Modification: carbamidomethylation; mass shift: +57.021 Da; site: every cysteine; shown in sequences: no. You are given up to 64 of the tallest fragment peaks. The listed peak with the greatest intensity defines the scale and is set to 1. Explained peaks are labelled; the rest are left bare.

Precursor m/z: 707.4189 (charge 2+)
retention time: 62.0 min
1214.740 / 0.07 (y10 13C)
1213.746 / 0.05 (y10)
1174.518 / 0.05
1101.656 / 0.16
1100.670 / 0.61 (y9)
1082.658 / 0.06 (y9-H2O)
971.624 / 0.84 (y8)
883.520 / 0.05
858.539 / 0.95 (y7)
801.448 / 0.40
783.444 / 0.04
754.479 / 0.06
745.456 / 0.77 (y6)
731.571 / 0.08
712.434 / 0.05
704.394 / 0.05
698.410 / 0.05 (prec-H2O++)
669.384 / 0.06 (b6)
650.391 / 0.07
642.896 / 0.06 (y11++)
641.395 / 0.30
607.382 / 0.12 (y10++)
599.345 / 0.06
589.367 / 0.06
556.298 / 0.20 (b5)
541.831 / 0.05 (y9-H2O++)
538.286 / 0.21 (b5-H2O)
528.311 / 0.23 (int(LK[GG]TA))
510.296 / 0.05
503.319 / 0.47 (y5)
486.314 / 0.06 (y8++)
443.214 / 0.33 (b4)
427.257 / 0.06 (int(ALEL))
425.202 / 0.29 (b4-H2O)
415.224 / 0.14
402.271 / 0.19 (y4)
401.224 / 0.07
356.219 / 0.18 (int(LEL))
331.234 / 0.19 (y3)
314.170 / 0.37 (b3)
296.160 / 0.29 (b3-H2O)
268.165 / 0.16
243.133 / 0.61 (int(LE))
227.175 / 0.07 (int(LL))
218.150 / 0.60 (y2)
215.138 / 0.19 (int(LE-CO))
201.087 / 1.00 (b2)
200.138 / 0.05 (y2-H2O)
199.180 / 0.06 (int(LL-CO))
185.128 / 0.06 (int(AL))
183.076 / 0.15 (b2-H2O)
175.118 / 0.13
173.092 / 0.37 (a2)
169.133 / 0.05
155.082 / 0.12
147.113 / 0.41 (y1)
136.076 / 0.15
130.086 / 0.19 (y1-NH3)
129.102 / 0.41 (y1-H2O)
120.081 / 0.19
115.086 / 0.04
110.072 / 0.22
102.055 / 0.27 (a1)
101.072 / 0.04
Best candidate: EALELLK[GG]TAIAK
Confidence in the match: confident, 99%
Other candidates: none in contention
Modified residues: a diglycine remnant of ubiquitin on K7
Formula: C63H112N16O20
Monoisotopic mass: 1412.8239 Da
Precursor error: -0.4 ppm
Matched intensity: 80%
Bonds covered: 11 of 11
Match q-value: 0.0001
Source protein: Alpha-enolase (Eno1, P17182)
Protein positions: 222-233
Species: Mus musculus
Order taken from the database: none

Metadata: The sample analysed here came from Mus musculus. The sample: material: macrophages; treatment: interleukin-4; extract: K-ε-GG ubiquitin remnant peptide enrichment. Proteolytic enzyme: trypsin. Instrument: Q Exactive; fragmentation: HCD.